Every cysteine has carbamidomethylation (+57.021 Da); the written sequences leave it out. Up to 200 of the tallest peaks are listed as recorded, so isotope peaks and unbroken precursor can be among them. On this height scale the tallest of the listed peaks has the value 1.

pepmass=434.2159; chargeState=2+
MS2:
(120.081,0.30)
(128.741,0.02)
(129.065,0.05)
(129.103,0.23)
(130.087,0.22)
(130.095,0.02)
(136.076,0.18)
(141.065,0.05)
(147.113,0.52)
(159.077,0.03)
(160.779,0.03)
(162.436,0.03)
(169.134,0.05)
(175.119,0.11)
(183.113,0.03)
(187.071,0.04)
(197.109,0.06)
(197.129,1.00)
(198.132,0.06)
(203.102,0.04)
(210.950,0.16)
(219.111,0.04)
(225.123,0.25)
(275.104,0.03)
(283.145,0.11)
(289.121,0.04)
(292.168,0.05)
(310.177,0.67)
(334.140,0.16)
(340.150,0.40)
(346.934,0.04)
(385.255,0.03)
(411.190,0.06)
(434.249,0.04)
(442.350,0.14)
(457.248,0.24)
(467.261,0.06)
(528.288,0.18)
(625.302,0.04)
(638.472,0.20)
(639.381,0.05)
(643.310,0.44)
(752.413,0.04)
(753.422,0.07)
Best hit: [Glu->pyro-Glu]-ELDAFYK [0.75]
Observed mass: 866.417 Da
Identified fragments: 197.129 -> a2+, 310.177 -> y2+, 147.113 -> y1+, 643.310 -> y5+, 340.150 -> b3+, 120.081 -> Imm-F, 225.123 -> b2+, 457.248 -> y3+, 129.103 -> y1-H2O+, 130.087 -> y1-NH3+, 136.076 -> Imm-Y, 528.288 -> y4+, 334.140 -> internal DAF, 411.190 -> b4+, 198.132 -> a2+ M+1, 292.168 -> y2-H2O+, 187.071 -> internal DA, 219.111 -> internal AF, 625.302 -> y5-H2O+, 159.077 -> internal DA-CO

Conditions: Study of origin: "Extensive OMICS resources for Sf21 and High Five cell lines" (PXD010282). Organisms in this study: Spodoptera frugiperda and Trichoplusia ni. The sample: strain: High Five; material: cells; extract: tryptic peptides, high pH reversed-phase prefractionated; method: MaxQuant Andromeda peak list, HCD FTMS. Digest: trypsin. Note that fragments of known charge are reported as if singly charged.